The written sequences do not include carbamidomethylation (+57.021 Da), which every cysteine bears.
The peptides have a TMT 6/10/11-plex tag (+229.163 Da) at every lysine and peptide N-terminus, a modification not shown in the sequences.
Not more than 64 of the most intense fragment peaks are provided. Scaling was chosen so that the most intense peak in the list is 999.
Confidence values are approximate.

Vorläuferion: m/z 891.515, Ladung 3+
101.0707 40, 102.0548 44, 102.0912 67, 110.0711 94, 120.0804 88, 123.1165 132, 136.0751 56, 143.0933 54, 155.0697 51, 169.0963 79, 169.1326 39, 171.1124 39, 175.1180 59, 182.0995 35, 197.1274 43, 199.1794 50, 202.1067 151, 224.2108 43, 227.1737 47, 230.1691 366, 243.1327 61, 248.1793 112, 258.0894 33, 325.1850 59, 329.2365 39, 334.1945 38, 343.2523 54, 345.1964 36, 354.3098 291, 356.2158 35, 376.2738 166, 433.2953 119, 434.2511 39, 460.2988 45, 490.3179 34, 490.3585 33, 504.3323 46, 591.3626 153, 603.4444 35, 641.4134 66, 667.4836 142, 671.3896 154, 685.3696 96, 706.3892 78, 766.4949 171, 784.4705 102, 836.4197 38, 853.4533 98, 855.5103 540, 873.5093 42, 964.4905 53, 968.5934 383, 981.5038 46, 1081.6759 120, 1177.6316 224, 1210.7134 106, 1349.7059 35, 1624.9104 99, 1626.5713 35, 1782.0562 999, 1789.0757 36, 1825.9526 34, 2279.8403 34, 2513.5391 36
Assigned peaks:
101.0707,immonium Q
102.0548,immonium E
120.0804,immonium F
230.1691,whole tag
325.1850,int(PVQ)
343.2523,b1
356.2158,int(LIE)
376.2738,y1
433.2953,y2
504.3323,y3
591.3626,y4
671.3896,b4
706.3892,y5
784.4705,b5
853.4533,y6
855.5103,b6
964.4905,y7-NH3
968.5934,b7
1081.6759,b8
1177.6316,y9
1210.7134,b9
1349.7059,y11
First choice: IVNDIALIELATPVQFDSAGK
Conf.: 99%
Formula: C116[13C]8H204N26[15N]2O36
Theoretical neutral mass: 2671.5202 Da
Intensity explained: 45%
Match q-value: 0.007
From protein: Peptidase S1 domain-containing protein (NEMVEDRAFT_v1g25219, A7RW61)
Taxon: Nematostella vectensis
Measured neutral mass: 2671.523 Da
Residues whose order the peaks leave open: V2-D4, A11-T12, P13-Q15

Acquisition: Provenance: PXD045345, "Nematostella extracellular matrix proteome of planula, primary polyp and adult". Organism of origin: Nematostella vectensis. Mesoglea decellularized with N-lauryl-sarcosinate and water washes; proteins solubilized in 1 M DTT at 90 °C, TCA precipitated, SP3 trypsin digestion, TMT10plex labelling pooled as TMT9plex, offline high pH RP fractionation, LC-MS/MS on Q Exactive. Experimental condition: material: decellularized mesoglea (extracellular matrix). Cleaved with trypsin. The measurements were made on Q Exactive.